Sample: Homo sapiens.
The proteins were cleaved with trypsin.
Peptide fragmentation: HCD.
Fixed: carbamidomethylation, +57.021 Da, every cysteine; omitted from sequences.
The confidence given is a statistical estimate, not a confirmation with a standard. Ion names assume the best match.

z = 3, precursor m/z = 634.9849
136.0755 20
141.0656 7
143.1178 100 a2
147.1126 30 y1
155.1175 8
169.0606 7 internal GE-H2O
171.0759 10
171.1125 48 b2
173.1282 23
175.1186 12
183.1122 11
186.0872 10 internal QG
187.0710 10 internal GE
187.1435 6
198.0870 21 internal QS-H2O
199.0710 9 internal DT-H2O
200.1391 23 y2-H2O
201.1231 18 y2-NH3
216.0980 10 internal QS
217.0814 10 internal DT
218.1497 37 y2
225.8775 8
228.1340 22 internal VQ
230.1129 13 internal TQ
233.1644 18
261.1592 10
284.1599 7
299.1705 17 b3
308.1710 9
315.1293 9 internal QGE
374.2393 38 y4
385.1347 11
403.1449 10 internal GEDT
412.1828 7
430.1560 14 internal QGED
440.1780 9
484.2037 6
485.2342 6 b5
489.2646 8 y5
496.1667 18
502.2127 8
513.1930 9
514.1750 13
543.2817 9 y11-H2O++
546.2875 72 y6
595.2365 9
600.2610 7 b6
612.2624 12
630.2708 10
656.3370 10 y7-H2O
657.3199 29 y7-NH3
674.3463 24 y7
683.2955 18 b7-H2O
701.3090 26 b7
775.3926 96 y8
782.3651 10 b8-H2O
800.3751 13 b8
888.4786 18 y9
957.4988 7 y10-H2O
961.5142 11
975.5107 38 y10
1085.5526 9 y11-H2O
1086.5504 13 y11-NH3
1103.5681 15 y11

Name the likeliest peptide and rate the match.
- AVQGEDTVQSLTQGDGVAK 99%